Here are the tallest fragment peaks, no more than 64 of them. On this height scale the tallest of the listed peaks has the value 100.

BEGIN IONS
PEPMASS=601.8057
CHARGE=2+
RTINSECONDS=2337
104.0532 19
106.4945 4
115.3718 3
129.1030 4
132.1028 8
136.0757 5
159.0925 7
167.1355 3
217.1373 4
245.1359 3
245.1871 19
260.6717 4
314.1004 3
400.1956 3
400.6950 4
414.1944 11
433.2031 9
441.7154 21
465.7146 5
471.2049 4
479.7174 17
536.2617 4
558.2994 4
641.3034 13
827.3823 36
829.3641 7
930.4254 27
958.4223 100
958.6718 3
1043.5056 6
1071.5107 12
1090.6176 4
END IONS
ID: [-17.0265]-QM[+15.9949]ETVLGAEII - 90%
Modified residues: cyclisation to pyroglutamate on the N-terminus and oxidation on M2
Calculated mass: 1201.5900 Da
Matched intensity: 51%
Backbone bonds with an ion: 2 of 10
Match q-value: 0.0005
Order not shown by the fragments: Q1-E9
Marked peaks: 104.0532 M immonium, 132.1028 y_1, 245.1871 y_2, 930.4254 a_9, 958.4223 b_9, 1043.5056 a_10, 1071.5107 b_10

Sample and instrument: Organism of origin: Desulfofundulus sp. TPOSR. The study asks which enzymes a newly isolated thermophilic sulfate reducer uses to oxidise methanol, since its methyl transferase operon is incomplete. Cells were grown with sulfate and methanol, ethanol or lactate as electron donor, in medium with or without cobalt and vitamin B12, and whole-cell proteomes were compared by label-free quantification. Sample conditions: strain: TPOSR (DSM 110707); genome: GCF_011393055.1; material: cells; treatment: lactate (20 mM) as electron donor; time: mid-exponential phase. Peptides were generated by digestion with trypsin. The instrument was Orbitrap Exploris 480, and the fragmentation method was HCD.